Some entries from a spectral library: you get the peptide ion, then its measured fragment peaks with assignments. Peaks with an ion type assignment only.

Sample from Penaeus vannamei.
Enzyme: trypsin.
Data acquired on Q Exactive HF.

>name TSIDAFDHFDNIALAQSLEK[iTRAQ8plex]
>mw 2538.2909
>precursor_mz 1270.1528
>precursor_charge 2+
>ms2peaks
110.072; 47 = immonium H
451.316; 100 = y1+
580.362; 33 = y2+
780.476; 38 = y4+
887.391; 37 = b8+
908.536; 24 = y5+
979.573; 51 = y6+
1092.656; 25 = y7+
1149.485; 24 = b10+
1163.695; 39 = y8+
1263.532; 31 = b11+
1376.610; 28 = b12+
1447.652; 23 = b13+
END
Match confidence: 99%

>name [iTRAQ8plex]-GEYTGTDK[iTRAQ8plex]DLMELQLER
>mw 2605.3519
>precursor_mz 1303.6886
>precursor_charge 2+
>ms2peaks
175.119; 92 = y1+
304.161; 12 = y2+
362.230; 42 = b1+
417.244; 16 = y3+
463.279; 21 = a2+
491.274; 70 = b2+
545.305; 19 = y4+
626.341; 15 = a3+
654.337; 37 = b3+
658.388; 52 = y5+
755.385; 17 = b4+
787.430; 21 = y6+
918.472; 15 = y7+
1028.482; 61 = b7+
1031.553; 100 = y8+
1146.574; 15 = y9+
1294.678; 36 = prec-H2O++
1575.798; 23 = b9+
1578.874; 44 = y10+
1851.985; 14 = y13+
END
Match confidence: 99%